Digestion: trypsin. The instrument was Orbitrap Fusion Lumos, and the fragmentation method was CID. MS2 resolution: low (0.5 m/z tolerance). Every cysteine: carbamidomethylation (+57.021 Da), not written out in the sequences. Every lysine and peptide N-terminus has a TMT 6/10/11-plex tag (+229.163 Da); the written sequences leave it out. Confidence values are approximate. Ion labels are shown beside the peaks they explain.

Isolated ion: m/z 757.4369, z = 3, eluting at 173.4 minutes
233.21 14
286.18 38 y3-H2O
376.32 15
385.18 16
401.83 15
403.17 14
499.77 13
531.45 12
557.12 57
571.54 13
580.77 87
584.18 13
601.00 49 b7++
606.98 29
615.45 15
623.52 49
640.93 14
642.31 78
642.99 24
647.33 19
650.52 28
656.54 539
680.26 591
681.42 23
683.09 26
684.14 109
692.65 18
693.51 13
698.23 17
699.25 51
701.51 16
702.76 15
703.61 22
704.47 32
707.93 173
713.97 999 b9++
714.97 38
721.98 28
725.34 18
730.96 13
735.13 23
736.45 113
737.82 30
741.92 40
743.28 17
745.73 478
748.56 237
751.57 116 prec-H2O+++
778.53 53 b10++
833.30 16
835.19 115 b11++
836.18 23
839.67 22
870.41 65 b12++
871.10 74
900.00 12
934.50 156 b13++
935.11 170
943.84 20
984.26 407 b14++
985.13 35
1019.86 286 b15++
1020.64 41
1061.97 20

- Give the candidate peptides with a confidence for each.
  1. QSKPVTTPEEIAQVATI, probability 99%

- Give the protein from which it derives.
  60 kDa heat shock protein, mitochondrial (Hspd1, P63039), residues 158 to 174; it is shared, with other genes numbering 2.